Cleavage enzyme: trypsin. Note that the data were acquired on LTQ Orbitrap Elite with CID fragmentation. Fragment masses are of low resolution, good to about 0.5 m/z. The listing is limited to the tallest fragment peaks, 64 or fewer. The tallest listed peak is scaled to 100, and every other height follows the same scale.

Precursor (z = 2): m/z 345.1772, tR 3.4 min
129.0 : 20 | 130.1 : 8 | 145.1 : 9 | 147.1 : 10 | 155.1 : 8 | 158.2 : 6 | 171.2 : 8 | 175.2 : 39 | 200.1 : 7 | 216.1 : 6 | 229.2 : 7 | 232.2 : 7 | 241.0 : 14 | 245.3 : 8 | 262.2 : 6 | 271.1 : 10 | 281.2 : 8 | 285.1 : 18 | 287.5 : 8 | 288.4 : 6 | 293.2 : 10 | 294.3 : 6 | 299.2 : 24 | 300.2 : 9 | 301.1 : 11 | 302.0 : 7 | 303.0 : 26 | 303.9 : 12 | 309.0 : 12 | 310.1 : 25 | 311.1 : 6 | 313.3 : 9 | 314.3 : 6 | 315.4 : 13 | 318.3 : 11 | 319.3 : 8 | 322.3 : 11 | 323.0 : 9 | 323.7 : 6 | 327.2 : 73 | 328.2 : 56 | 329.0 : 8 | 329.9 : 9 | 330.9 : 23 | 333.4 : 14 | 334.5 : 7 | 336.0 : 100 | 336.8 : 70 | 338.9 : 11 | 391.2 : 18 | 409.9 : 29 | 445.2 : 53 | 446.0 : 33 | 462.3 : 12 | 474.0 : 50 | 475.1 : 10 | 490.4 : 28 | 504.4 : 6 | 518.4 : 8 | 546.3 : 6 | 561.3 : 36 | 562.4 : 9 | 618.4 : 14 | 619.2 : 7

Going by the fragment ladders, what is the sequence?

Precursor m/z 345.1772, charge 2+, neutral mass 688.340 Da.

y series read C-terminus first; origin at water plus a proton (19.018):
y1 147.1: +128.1 = K/Q
y2 262.2: +115.1 = D
y3 391.2: +129.0 = E
y4 490.4: +99.2 = V
y5 561.3: +70.9 = A
y6 618.4: +57.1 = G
From the last y ion to the intact peptide (MH+): 70.9 = A

The b series is read from the N-terminus and starts from a proton (1.007):
b? 129.0: +128.0 = possibly K/Q, or A + G
b? 200.1: +71.1 = A
b? 299.2: +99.1 = V
The last b ion falls 372.1 short of MH+ minus water, which corresponds to perhaps W + W

With a calculated mass of 688.339 Da, AGAVEDK is the matched peptide. The masses do not tell K from Q, so that choice is not read from the ladders.

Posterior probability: 0.99
Labelled peaks:
mz,ion
147.1,y1 +K
262.2,y2 +D
391.2,y3 +E
490.4,y4 +V
561.3,y5 +A
618.4,y6 +G
129.0,b2 +AG
200.1,b3 +A
299.2,b4 +V
281.2,b4-H2O or y5²⁺
336.0,p-H2O²⁺
562.4,y5 13C
619.2,y6 13C